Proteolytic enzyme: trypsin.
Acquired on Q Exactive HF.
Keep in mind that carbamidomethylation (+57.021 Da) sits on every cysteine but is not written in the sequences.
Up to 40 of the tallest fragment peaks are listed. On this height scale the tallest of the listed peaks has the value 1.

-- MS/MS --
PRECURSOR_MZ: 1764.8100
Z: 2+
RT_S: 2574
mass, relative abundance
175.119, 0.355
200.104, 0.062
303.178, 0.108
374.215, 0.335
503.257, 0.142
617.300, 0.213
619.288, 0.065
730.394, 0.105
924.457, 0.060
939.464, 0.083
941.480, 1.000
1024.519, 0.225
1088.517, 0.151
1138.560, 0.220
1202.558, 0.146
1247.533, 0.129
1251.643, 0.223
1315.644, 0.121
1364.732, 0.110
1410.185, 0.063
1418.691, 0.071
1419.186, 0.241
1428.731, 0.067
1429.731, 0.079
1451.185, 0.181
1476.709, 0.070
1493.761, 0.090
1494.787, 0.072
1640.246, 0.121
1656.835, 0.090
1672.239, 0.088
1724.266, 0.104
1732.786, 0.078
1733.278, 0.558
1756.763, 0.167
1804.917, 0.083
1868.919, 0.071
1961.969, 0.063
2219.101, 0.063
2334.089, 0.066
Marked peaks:
- y1, 175.119
- y2, 303.178
- y3, 374.215
- y4, 503.257
- y5, 617.300
- y8, 941.480
- y9, 1088.517
- y10, 1202.558
- y11, 1315.644
- y12, 1428.731
- y24 2+, 1451.185
- b11, 1247.533
- y8-NH3, 924.457
- y9-CH4SO, 1024.519
- y10-CH4SO, 1138.560
- y11-CH4SO, 1251.643
- y12-CH4SO, 1364.732
- y14-CH4SO, 1656.835
- y17-CH4SO, 1961.969
- y24-CH4SO 2+, 1419.186
- internal AQ, 200.104
- y12 isotope, 1429.731
Top hit: ADAQQNNFN(deam)KDQQSAFYEILNM(ox)PNLNEAQR
Confidence in the match: low, 45%
Other contenders: ADAQQNN(deam)FNKDQQSAFYEILNM(ox)PNLNEAQR [very low, 30%]; ADAQQN(deam)NFNKDQQSAFYEILNM(ox)PNLNEAQR [very low, 10%]; another sequence or form [very low, 15%]